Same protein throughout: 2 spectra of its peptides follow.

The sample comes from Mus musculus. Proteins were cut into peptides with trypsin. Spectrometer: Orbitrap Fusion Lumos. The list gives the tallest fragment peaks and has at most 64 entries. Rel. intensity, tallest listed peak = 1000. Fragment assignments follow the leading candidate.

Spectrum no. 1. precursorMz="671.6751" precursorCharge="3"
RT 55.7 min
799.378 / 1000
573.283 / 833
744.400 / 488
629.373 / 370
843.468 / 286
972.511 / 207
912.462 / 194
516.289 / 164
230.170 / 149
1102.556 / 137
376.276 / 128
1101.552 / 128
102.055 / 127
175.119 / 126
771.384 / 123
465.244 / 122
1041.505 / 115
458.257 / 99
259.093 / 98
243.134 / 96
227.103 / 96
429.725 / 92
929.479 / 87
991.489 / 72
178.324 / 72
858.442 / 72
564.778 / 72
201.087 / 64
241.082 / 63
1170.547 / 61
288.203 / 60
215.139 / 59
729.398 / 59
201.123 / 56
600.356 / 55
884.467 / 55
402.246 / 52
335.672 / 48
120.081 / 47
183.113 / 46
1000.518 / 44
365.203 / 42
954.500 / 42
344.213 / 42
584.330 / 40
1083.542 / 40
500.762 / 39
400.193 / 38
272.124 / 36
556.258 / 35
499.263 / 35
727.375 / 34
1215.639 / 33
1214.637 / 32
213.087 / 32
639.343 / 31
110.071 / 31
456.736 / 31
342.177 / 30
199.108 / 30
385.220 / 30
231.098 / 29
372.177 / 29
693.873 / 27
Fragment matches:
175.119  y1
288.203  y2
402.246  y3
516.289  y4
629.373  y5
744.400  y6
843.468  y7
972.511  y8
1101.552  y9
1214.637  y10
344.213  b1
458.257  b2
573.283  b3
799.378  b5
912.462  b6
1041.505  b7
1170.547  b8
385.220  y3-NH3
499.263  y4-NH3
727.375  y6-NH3
954.500  y8-H2O
1083.542  y9-H2O
556.258  b3-NH3
771.384  a5
884.467  a6
199.108  PE-CO internal
213.087  DP internal
215.139  EL-CO internal
227.103  PE internal
231.098  EE-CO internal
241.082  EE-H2O internal
243.134  EL internal
259.093  EE internal
342.177  LNN internal
372.177  ELE internal
102.055  immonium E
230.170  intact tag
1102.556  y9 isotope
1215.639  y10 isotope
Peptide matches:
  (tmt)-NNDPELEEVN(deam)LNNIR, confident, 99%

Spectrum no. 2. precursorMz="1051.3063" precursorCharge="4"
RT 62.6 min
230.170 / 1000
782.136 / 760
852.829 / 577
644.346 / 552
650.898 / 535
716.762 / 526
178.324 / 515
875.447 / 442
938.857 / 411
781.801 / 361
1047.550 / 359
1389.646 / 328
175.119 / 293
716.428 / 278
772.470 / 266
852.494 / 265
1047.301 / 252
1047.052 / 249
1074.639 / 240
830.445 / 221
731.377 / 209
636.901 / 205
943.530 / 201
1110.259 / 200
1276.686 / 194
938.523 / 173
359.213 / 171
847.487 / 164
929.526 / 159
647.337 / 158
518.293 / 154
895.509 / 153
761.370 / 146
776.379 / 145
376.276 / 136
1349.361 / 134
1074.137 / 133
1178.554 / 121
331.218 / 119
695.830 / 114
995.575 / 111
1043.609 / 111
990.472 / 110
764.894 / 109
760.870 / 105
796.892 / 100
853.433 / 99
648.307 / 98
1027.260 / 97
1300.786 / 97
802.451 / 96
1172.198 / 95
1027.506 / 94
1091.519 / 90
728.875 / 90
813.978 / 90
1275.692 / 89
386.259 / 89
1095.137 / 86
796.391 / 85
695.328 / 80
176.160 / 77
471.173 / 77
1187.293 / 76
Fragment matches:
175.119  y1
518.293  y4
647.337  y5
776.379  y6
875.447  y7
990.472  y8
1091.519  y9
1178.554  y10
1389.646  y12
695.328  y12++
359.213  b1
644.346  b4
731.377  b5
830.445  b6
943.530  b7
1300.786  b8
650.898  b8++
813.978  b11++
895.509  b12++
1074.137  b13++
716.428  b13+++
1172.198  b15++
781.801  b15+++
852.494  b17+++
938.523  b19+++
331.218  a1
802.451  a6
1047.052  prec-NH3++++
471.173  PDEE internal
847.487  PTQYK(tmt) internal
230.170  intact tag
695.830  y12++ isotope
716.762  b13+++ isotope
782.136  b15+++ isotope
852.829  b17+++ isotope
938.857  b19+++ isotope
1047.301  prec-NH3++++ isotope
1047.550  prec-NH3++++ 2nd isotope
1074.639  b13++ isotope
Peptide matches:
  (tmt)-EGLN(deam)SVIK(tmt)PTQYK(tmt)PVPDEEPNSTDVEETLER, confident, 98%

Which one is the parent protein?
Tropomodulin-1 (Tmod1, P49813).

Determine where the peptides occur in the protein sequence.
EGLNSVIKPTQYKPVPDEEPNSTDVEETLER (159-189), NNDPELEEVNLNNIR (192-206).

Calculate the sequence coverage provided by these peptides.
46 of 359 residues, which is 13%.